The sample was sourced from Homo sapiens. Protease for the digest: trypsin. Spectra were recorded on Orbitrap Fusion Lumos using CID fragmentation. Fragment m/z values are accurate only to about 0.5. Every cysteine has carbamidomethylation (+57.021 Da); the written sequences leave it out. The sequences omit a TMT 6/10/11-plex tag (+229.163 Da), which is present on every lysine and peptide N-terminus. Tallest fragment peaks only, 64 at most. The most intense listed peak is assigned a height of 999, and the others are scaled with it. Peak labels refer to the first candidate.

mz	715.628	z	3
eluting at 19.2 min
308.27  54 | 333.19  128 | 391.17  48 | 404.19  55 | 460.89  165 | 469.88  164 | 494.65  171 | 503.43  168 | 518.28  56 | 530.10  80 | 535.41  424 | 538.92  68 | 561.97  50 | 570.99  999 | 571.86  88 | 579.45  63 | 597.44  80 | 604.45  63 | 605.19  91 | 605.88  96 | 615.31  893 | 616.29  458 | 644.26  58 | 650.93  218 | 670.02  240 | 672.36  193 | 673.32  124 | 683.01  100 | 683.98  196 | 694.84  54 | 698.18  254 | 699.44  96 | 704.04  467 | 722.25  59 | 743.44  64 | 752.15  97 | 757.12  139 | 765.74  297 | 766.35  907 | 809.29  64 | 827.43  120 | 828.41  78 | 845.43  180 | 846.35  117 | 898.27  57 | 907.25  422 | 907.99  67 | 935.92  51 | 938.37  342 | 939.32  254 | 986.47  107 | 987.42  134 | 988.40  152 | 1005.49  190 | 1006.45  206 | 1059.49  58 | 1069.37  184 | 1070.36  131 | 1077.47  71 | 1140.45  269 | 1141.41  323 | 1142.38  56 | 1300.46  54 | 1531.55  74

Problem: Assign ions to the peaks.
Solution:
308.27 y6^2
333.19 y3
404.19 y4
469.88 b6^2
503.43 y9^2
518.28 y5
535.41 b7^2
538.92 y10^2
561.97 b8-18^2
570.99 b8^2
604.45 y11^2
615.31 y6
616.29 y6 M+1
650.93 b9^2
699.44 y7-17
722.25 b4
765.74 b11^2
809.29 b5
827.43 y8-18
845.43 y8
846.35 y8 M+1
907.25 b14^2
938.37 b6
939.32 b6 M+1
987.42 y9-18
988.40 y9-17
1005.49 y9
1059.49 y10-17
1069.37 b7
1070.36 b7 M+1
1140.45 b8
1300.46 b9

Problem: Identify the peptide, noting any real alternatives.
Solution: DCCGSEMACETPNAGTR
Probability correct: 99%

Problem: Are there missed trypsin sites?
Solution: The peptide contains none.

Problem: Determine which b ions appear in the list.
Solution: b4, b5, b6, b7, b8, b9, b11 and b14.

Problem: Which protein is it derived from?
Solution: DDB1- and CUL4-associated factor 5 (DCAF5, Q96JK2), residues 882 to 898.

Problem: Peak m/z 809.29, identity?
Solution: m/z 809.29, ion b5, the first 5 residues (DCCGS), charge 1+.